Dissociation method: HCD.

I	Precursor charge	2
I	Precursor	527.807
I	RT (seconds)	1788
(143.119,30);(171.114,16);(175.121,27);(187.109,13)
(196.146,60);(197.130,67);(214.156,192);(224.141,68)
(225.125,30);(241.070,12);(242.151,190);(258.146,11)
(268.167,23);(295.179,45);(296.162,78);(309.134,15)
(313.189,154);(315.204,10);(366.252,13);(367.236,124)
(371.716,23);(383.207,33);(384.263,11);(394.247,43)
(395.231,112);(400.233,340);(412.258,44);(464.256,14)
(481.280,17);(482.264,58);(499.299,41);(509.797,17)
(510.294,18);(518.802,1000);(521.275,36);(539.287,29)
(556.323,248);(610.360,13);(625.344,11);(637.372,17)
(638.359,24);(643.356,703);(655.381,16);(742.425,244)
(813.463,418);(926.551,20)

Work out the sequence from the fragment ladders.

For the precursor at m/z 527.807 in charge state 2+, the neutral mass is 1053.599 Da.

The y series goes from the C-terminus, and its starting value is water plus a proton (19.018):
y1 175.121: +156.103 = R
y3 400.233: +225.112 = a gap (could be P + Q, in either order)
y4 499.299: +99.066 = V
y5 556.323: +57.024 = G
y6 643.356: +87.033 = S
y7 742.425: +99.069 = V
y8 813.463: +71.038 = A
y9 926.551: +113.088 = L/I
Going from the last y ion to the whole peptide (MH+): 128.06 = Q

b ladder from the N-terminus, baseline proton = 1.007:
b2 242.151: +241.144 = a gap (could be L/I + Q, in either order)
b3 313.189: +71.038 = A
b4 412.258: +99.069 = V
b? 655.381: +243.123 = a gap (could be D + K, or R + S, in either order)
Final b -> MH+ less water: 381.22 = an unread stretch

The steps fix QLAVSGV[225.112]R, where a mass stands for residues that they leave open. Mass does not tell L from I, so L stands for either.

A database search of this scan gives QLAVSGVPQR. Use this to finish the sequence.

225.112 Da is PQ, whose residues add up to 225.111.
Its calculated mass is 1053.593 Da, and the precursor gives 1053.599.

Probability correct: 0.99
Annotation:
- int(AV-CO), 143.119
- int(AV), 171.114
- y1, 175.121
- int(VS), 187.109
- int(VP), 197.130
- a2, 214.156
- b2-H2O, 224.141
- b2-NH3, 225.125
- b2, 242.151
- int(AVS), 258.146
- b3-H2O, 295.179
- b3-NH3, 296.162
- b3, 313.189
- y7 2+, 371.716
- y3-NH3, 383.207
- a4, 384.263
- b4-H2O, 394.247
- b4-NH3, 395.231
- y3, 400.233
- b4, 412.258
- b5-H2O, 481.280
- b5-NH3, 482.264
- y4, 499.299
- precursor-H2O 2+, 518.802
- b6-NH3, 539.287
- y5, 556.323
- y6-H2O, 625.344
- b7-H2O, 637.372
- b7-NH3, 638.359
- y6, 643.356
- b7, 655.381
- y7, 742.425
- y8, 813.463
- y9, 926.551